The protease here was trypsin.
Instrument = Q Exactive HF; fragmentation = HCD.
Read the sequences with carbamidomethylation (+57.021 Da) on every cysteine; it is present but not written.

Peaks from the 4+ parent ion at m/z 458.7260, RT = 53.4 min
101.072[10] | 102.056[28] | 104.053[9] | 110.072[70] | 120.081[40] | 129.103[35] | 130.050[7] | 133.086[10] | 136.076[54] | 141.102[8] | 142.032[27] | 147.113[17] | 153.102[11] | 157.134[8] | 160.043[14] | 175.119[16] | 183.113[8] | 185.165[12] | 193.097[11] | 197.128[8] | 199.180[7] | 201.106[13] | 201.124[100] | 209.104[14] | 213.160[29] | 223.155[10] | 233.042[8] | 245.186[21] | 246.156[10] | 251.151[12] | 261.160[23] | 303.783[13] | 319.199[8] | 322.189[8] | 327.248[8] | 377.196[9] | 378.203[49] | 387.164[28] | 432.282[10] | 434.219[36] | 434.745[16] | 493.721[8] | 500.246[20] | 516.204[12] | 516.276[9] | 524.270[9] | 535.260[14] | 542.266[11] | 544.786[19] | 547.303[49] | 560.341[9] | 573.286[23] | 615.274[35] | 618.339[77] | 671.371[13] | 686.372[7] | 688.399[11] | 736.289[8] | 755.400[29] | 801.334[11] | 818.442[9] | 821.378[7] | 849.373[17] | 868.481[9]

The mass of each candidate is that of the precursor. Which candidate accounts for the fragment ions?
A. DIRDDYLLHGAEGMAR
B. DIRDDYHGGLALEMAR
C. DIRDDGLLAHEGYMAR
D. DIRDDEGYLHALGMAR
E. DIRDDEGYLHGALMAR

D, peptide DIRDDEGYLHALGMAR. Count the b and y ions that match: 7 for A, 6 for B, 6 for C, 16 for D and 14 for E.

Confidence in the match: confident
Peak annotations:
102.056	immonium E
104.053	immonium M
110.072	immonium H
136.076	immonium Y
175.119	y1
201.124	a2
209.104	int HA
223.155	int LH-CO
246.156	y2
251.151	int LH
322.189	int LHA
377.196	y3
378.203	y7 2+
387.164	int RDD
434.219	y4
434.745	y8 2+
500.246	b4
516.204	int RDDE
516.276	y9 2+
535.260	y14 3+
544.786	y10 2+
547.303	y5
615.274	b5
618.339	y6
755.400	y7
801.334	b7
868.481	y8